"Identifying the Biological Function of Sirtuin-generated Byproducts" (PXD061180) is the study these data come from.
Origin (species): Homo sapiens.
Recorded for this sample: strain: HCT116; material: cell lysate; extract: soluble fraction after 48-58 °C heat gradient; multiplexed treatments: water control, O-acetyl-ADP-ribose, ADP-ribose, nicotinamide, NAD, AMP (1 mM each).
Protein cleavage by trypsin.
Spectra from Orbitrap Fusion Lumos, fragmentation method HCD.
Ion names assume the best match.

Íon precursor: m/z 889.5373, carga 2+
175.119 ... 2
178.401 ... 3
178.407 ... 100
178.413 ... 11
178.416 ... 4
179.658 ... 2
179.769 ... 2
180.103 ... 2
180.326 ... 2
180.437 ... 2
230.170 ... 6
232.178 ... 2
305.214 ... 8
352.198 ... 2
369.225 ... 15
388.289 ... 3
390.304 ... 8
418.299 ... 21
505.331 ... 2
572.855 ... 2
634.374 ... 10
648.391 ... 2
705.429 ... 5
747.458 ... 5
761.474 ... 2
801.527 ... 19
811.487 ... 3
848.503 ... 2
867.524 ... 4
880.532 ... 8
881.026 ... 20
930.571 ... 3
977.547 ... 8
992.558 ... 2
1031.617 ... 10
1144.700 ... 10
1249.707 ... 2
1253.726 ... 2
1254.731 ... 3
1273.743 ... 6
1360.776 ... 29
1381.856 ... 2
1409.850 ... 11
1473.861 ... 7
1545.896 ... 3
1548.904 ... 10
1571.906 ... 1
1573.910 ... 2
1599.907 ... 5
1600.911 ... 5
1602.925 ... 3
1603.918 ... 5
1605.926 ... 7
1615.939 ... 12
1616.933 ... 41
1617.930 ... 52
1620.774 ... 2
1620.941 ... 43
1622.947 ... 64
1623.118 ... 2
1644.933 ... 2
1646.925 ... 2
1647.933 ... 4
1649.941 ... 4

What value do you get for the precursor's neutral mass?
The value is 1777.060 Da, the product of (m/z − 1.00728) and 2.

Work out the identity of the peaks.
175.119	y1 +R
369.225	y3 +PP
801.527	y4 +K[TMTpro]
930.571	y5 +E
1031.617	y6 +T
1144.700	y7 +I
572.855	y7^2
1273.743	y8 +E
1360.776	y9 +S
418.299	b1 +[TMTpro]-L
505.331	b2 +S
634.374	b3 +E
747.458	b4 +I
848.503	b5 +T
977.547	b6 +E
1409.850	b7 +K[TMTpro]
705.429	b7^2
352.198	y3-NH3
390.304	a1
1381.856	a7
880.532	p-H2O^2
881.026	p-NH3^2
305.214	tag ion

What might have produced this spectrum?
[TMTpro]-LSEITEK[TMTpro]PPR, probability 99%

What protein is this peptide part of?
NAD-dependent protein deacetylase sirtuin-1 (SIRT1, Q96EB6), residues 507 to 516.

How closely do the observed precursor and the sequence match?
The mass error is +0.3 ppm, as the calculated m/z is 889.5370.

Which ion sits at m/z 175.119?
The peak at m/z 175.119 comes from y1, that is, the last residue (R), charge 1+.

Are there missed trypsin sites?
Missed cleavages: none.